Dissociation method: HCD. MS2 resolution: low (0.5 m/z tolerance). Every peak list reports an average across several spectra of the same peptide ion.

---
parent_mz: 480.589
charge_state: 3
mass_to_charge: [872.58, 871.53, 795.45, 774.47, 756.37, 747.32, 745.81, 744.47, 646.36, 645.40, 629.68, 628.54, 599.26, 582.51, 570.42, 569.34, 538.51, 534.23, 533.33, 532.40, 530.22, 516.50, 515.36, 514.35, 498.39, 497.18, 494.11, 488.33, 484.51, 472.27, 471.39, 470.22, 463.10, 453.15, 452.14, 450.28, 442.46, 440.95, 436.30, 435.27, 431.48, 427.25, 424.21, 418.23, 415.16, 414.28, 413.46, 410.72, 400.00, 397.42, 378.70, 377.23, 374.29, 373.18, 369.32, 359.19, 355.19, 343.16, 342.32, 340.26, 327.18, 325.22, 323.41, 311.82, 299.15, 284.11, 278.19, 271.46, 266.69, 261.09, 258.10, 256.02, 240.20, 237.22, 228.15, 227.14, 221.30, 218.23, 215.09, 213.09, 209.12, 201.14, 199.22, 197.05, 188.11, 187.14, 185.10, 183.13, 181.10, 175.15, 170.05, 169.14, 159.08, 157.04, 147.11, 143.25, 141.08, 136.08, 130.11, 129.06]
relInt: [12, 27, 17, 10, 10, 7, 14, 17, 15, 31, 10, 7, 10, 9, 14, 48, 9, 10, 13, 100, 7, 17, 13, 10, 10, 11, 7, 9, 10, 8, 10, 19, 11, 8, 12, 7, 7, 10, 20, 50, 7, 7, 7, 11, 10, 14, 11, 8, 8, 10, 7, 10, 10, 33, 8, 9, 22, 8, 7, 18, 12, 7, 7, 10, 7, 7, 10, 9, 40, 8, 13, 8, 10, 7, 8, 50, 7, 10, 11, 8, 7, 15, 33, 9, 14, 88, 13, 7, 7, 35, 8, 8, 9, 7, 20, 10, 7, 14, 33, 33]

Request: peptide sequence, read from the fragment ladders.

The uncharged mass of the precursor at m/z 480.589 (3+) is 1438.745 Da.

y ions, from the C-terminus, starting at water plus a proton (19.018):
y1 175.15: +156.13 = R
y3 435.27: +260.12 = a mass that would fit E + M, or F + L/I, or L/I + M(+15.99), or P + Y
y4 532.40: +97.13 = P
y5 645.40: +113.00 = L/I
y6 774.47: +129.07 = E
y7 871.53: +97.06 = P
Step from the final y ion to the whole peptide (MH+): 568.22 = unidentified residues

b ladder (N-terminus first), start = proton (1.007):
b2 258.10: +257.09 = a mass that would fit A + W, or E + K/Q, or R + T
b3 373.18: +115.08 = D
b4 470.22: +97.04 = P
b5 569.34: +99.12 = V
b7 795.45: +226.11 = a mass that would fit E + P, or L/I + L/I

Sequence with mass gaps: [257.09]DPVPELP[260.12]R. L is written for L/I.

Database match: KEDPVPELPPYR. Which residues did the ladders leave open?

Gap 257.09 -> KE (257.138)
Gap 260.12 -> PY (260.116)
The peptide's calculated mass is 1438.746 Da.

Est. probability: 99%
What each peak is: {"136.08": "imm Y", "175.15": "y1", "187.14": "b3^2+", "240.20": "b2-H2O", "258.10": "b2", "266.69": "y4^2+", "323.41": "y5^2+", "355.19": "b3-H2O", "373.18": "b3", "374.29": "b3 iso1", "418.23": "y3-NH3", "435.27": "y3", "470.22": "b4", "514.35": "y4-H2O", "532.40": "y4", "533.33": "y4 iso1", "569.34": "b5", "570.42": "b5 iso1", "645.40": "y5", "646.36": "y5 iso1", "774.47": "y6", "795.45": "b7", "871.53": "y7", "872.58": "y7 iso1"}